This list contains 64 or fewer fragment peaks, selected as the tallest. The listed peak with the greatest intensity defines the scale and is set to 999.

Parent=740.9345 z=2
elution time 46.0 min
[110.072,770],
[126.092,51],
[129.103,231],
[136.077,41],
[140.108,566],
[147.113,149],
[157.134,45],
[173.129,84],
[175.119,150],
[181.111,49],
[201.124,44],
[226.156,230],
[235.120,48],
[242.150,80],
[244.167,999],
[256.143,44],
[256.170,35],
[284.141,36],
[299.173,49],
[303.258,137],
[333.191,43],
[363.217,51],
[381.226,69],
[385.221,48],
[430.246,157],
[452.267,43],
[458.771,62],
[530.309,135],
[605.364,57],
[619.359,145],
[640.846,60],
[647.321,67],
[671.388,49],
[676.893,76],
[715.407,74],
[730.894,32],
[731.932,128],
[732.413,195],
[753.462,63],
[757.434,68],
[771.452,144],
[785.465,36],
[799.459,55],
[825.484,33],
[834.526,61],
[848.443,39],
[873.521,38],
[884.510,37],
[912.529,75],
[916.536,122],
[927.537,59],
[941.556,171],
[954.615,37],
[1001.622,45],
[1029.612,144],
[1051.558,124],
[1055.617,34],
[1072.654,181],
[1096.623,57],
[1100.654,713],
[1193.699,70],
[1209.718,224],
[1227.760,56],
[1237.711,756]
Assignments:
147.113,y1 +K
244.167,y2 +P
381.226,y3 +H
452.267,y4 +A
799.459,y7 +AYI
912.529,y8 +L
753.462,b6
916.536,b7 +Y
458.771,b7²⁺
1029.612,b8 +I
1100.654,b9 +A
1237.711,b10 +H
619.359,b10²⁺
129.103,y1-H2O
226.156,y2-H2O
363.217,y3-H2O
157.134,a1
1001.622,a8
1072.654,a9
1209.718,a10
731.932,parent-H2O²⁺
235.120,internal-HP
385.221,internal-LDR
110.072,immonium H
136.077,immonium Y
Candidates:
1. K[+56.0262]LDRLAYIAHPK 70%

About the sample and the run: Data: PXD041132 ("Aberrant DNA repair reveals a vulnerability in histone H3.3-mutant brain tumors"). Organism of origin: Homo sapiens. The study asks how pediatric glioma histone H3.3 mutations (K27M, G34R, G34V) affect histone modifications alongside aberrant DNA repair. U2OS cells expressing SNAP-tagged wild-type or mutant H3.3 were extracted, and histone bands were profiled for post-translational modifications by label-free LC-MS/MS, with solvent blanks included. Sample conditions: strain: U2OS; material: cells (histone gel bands from total extract). Digested with trypsin. Instrument used: Q Exactive HF. Fragmentation used: HCD.